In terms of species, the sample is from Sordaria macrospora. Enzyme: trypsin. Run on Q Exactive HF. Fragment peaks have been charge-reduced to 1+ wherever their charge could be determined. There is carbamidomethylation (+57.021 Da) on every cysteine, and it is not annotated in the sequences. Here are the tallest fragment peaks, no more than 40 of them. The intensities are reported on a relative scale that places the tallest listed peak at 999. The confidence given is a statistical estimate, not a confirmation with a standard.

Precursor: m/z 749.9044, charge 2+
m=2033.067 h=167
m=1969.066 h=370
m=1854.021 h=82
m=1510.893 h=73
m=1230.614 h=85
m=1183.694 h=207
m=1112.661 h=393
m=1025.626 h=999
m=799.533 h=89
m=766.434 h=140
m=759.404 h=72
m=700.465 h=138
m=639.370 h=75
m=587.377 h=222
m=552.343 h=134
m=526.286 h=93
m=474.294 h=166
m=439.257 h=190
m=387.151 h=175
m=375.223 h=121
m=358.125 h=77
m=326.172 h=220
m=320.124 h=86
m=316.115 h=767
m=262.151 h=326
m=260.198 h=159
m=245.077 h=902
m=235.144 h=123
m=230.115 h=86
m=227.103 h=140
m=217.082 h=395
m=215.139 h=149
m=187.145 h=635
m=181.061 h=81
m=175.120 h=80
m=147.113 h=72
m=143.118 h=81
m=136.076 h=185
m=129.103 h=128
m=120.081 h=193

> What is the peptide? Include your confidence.
1. DEAASPEVIIVDLK | very strong, 99%

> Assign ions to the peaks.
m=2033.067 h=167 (unknown)
m=1969.066 h=370 (unknown)
m=1854.021 h=82 (unknown)
m=1510.893 h=73 (unknown)
m=1230.614 h=85 (unknown)
m=1183.694 h=207 (y11)
m=1112.661 h=393 (y10)
m=1025.626 h=999 (y9)
m=799.533 h=89 (y7)
m=766.434 h=140 (unknown)
m=759.404 h=72 (unknown)
m=700.465 h=138 (y6)
m=639.370 h=75 (unknown)
m=587.377 h=222 (y5)
m=552.343 h=134 (int PEVII)
m=526.286 h=93 (unknown)
m=474.294 h=166 (y4)
m=439.257 h=190 (int PEVI)
m=387.151 h=175 (b4)
m=375.223 h=121 (y3)
m=358.125 h=77 (unknown)
m=326.172 h=220 (int PEV)
m=320.124 h=86 (unknown)
m=316.115 h=767 (b3)
m=262.151 h=326 (unknown)
m=260.198 h=159 (y2)
m=245.077 h=902 (b2)
m=235.144 h=123 (unknown)
m=230.115 h=86 (int AAS)
m=227.103 h=140 (int PE)
m=217.082 h=395 (a2)
m=215.139 h=149 (unknown)
m=187.145 h=635 (unknown)
m=181.061 h=81 (unknown)
m=175.120 h=80 (unknown)
m=147.113 h=72 (y1)
m=143.118 h=81 (unknown)
m=136.076 h=185 (unknown)
m=129.103 h=128 (y1-H2O)
m=120.081 h=193 (unknown)